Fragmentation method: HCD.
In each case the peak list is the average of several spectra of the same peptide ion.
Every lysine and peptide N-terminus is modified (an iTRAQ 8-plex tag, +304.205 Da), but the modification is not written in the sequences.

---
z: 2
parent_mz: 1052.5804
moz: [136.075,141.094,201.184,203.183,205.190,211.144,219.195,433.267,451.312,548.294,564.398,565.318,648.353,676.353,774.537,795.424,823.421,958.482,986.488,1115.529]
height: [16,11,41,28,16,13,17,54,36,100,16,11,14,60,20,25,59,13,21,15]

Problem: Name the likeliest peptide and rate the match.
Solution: {"QDQFYETNPLLK": "confident, 99%"}

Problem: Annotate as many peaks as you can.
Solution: 136.08 is imm. Y, 211.14 is int. PL, 433.27 is b1, 451.31 is y1, 548.29 is b2, 564.40 is y2, 648.35 is a3, 676.35 is b3, 774.54 is y4, 795.42 is a4, 823.42 is b4, 958.48 is a5, 986.49 is b5, 1115.53 is b6